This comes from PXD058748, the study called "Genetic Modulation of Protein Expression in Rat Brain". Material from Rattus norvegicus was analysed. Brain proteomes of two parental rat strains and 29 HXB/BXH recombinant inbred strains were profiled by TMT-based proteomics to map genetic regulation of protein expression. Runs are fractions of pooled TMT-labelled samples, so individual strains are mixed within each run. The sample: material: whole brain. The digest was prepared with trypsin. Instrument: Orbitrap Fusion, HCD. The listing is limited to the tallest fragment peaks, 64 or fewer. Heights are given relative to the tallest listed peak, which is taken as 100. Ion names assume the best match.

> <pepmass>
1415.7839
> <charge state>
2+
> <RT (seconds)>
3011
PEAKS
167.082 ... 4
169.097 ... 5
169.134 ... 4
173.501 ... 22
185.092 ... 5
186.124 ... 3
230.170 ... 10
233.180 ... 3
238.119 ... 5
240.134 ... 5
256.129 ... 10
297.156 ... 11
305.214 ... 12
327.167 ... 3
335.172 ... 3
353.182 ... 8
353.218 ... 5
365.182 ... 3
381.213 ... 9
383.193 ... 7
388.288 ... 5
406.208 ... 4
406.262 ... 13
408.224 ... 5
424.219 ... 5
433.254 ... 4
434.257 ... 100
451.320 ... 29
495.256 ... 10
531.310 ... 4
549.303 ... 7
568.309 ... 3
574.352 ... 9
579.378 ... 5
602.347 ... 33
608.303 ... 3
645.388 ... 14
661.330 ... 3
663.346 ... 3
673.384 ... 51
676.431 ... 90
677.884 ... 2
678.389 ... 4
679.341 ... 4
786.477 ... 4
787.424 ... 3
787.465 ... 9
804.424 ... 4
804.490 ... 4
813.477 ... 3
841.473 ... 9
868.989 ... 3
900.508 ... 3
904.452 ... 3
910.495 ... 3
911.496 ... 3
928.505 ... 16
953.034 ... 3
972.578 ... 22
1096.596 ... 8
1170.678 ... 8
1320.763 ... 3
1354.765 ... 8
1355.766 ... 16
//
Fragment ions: internal SP-H2O = 167.08, internal PA = 169.10, internal SP = 185.09, internal PAS-H2O = 238.12, internal PAA = 240.13, internal PAS = 256.13, internal PAQ = 297.16, intact tag = 305.21, internal APAS = 327.17, internal PASP = 353.18, internal PSPV = 381.21, internal PSPT = 383.19, a1 = 406.26, internal PAAPA = 408.22, internal PASPA = 424.22, b1 = 434.26, y1 = 451.32, internal PTPAQ = 495.26, b2 = 531.31, internal PAPSPV = 549.30, a3 = 574.35, y2 = 579.38, b3 = 602.35, a4 = 645.39, b4 = 673.38, y3 = 676.43, y4-H2O = 786.48, y4-NH3 = 787.47, y4 = 804.49, a6 = 813.48, b6 = 841.47, a7 = 900.51, b7-H2O = 910.50, b7-H2O isotope = 911.50, b7 = 928.51, y6 = 972.58, b9 = 1096.60, y8 = 1170.68, y10 = 1354.77
Interpretation: [+304.2071]-EPAAPASPAPSPVPSPTPAQPQK[+304.2071]
Conf.: secure, 99%
Modified residues: a TMTpro tag on the N-terminus and a TMTpro tag on K23; Molecular formula: C115[13C]14H206N28[15N]4O38; Calculated monoisotopic mass: 2829.5522 Da; Error: +0.4 ppm; Share of listed intensity explained: 82%; Cleavages seen: 14 of 22; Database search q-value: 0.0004; Protein match: MAP7 domain-containing protein 1 (Map7d1, A0A8I5ZM56); Protein positions: 538-560; Measured neutral mass: 2829.553 Da; Order not shown by the fragments: P5-A6, P8-A9, P10-V13, P14-S15, P16-T17, P18-A19